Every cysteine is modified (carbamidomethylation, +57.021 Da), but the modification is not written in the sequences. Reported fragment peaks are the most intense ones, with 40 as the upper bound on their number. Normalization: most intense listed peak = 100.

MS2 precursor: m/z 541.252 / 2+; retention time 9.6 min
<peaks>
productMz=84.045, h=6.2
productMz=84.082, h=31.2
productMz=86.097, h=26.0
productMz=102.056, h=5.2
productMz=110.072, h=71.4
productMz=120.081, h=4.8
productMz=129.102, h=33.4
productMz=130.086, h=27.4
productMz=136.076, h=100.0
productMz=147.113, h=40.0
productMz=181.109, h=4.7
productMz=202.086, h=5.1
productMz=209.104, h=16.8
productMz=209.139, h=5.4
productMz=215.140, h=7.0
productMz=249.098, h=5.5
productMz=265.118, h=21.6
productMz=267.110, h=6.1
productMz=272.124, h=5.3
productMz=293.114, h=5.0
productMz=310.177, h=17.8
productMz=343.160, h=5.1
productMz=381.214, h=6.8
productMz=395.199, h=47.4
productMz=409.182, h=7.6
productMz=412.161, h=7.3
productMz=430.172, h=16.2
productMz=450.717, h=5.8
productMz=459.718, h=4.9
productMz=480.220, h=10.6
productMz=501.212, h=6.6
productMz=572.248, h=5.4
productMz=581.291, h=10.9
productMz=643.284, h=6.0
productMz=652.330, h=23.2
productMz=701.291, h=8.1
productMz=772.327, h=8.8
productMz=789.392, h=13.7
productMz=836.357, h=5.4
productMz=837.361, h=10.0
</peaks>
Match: YEHAAEAYK
Match confidence: secure, 99%
Runners-up: none in contention
Modified residues: none | Molecular formula: C49H68N12O16 | Matched intensity: 88% | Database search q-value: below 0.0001 | Order not fixed by the main ion series: none
Matched peaks: 136.08 = imm(Y); 110.07 = imm(H); 395.20 = y7 2+; 147.11 = y1; 129.10 = y1-H2O; 84.08 = imm(K-NH3); 130.09 = y1-NH3; 652.33 = y6; 265.12 = a2; 310.18 = y2; 209.10 = internal HA; 430.17 = b3; 789.39 = y7; 581.29 = y5; 772.33 = b7; 701.29 = b6; 409.18 = internal EHAA; 412.16 = b3-H2O; 381.21 = y3; 501.21 = b4; 84.05 = imm(E-H2O); 267.11 = internal EH; 450.72 = y8-H2O 2+; 249.10 = internal EH-H2O; 572.25 = b5; 272.12 = internal AAE; 102.06 = imm(E); 343.16 = internal AAEA; 293.11 = b2; 459.72 = y8 2+; 181.11 = internal HA-CO

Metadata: The digesting enzyme was trypsin. For these spectra the fragmentation method was HCD.